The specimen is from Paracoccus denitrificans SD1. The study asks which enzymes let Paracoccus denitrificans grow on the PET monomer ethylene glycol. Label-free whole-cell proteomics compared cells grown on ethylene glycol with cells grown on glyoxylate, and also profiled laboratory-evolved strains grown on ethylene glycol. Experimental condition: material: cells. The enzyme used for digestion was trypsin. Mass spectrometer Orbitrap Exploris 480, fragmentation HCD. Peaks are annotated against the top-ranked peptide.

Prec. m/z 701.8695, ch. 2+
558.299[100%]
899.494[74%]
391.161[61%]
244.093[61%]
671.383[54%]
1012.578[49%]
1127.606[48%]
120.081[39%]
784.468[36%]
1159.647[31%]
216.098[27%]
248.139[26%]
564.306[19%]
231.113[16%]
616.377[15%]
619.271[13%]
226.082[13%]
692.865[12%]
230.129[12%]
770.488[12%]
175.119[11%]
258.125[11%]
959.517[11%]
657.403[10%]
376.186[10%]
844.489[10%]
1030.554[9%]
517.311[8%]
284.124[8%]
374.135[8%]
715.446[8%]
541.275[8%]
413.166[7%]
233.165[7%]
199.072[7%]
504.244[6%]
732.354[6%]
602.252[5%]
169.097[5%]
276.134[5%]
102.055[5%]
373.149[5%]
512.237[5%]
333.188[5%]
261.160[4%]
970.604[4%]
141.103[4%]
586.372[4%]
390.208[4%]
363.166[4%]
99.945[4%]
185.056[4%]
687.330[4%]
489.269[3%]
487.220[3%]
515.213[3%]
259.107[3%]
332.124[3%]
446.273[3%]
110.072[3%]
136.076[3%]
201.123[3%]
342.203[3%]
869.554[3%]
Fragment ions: 175.119 y1+, 390.208 y3+, 558.299 y5+, 671.383 y6+, 784.468 y7+, 899.494 y8+, 1012.578 y9+, 1159.647 y10+, 244.093 b2+, 391.161 b3+, 504.244 b4+, 619.271 b5+, 732.354 b6+, 541.275 y5-NH3+, 226.082 b2-H2O+, 373.149 b3-H2O+, 374.135 b3-NH3+, 487.220 b4-NH3+, 216.098 a2+, 363.166 a3+, 692.865 p-H2O++, 141.103 int PA-CO, 169.097 int PA, 233.165 int FL-CO, 261.160 int FL, 342.203 int LDI, 376.186 int FLD, 489.269 int FLDI, 102.055 imm. E, 120.081 imm. F
ID: NEFLDILPASQR (prob. 99%)
PTMs: none | Elemental formula: C62H99N17O20 | Calculated monoisotopic mass: 1401.7252 Da | Intensity explained: 69% | Backbone bonds with an ion: 8 of 11 | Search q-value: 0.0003 | Organism: Paracoccus denitrificans | Measured neutral mass: 1401.724 Da
Likely also present: TNDEAGDGTTTATVLAQAIVR, 3+, precursor 702.02. Ions: 657.403 y6+, 770.488 y7+, 869.554 y8+, 970.604 y9+